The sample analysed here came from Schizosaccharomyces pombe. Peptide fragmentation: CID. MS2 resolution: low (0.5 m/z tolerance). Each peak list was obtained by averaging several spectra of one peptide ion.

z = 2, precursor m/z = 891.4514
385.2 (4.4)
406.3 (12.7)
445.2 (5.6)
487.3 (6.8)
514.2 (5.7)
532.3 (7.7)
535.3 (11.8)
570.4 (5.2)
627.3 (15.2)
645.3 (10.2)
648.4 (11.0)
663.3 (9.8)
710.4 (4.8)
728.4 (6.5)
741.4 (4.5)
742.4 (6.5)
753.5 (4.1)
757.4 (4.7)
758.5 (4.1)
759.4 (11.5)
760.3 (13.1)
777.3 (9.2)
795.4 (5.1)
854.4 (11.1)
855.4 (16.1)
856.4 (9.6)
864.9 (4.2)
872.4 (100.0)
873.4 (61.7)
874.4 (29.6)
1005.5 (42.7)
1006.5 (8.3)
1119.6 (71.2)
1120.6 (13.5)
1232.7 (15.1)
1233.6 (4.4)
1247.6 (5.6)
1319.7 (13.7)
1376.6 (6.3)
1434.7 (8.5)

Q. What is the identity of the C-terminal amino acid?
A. Lysine (K).

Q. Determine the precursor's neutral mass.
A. With 1.00728 as the proton mass, (m/z − 1.00728) × 2 = 1780.888 Da.

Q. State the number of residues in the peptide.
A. The peptide is 16 residues long.

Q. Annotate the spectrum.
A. y4 (406.3) | y5 (535.3) | y6 (648.4) | y7 (795.4) | y9 (1005.5) | y10 (1119.6) | y11 (1232.7) | y12 (1319.7) | y13 (1434.7) | y14^2 (753.5) | b6 (663.3) | b7 (777.3) | b11 (1247.6) | b12 (1376.6) | b4-18 (445.2) | b5-18 (532.3) | b6-18 (645.3) | b7-18 (759.4) | b7-17 (760.3) | b8-18 (872.4) | b8-18+i (873.4) | y9+i (1006.5) | y10+i (1120.6) | y11+i (1233.6)

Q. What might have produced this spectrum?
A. EFADSLNIPFLETSAK (confidence 99%)

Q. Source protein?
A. GTP-binding protein ypt1 (ypt1, P11620), residues 138 to 153.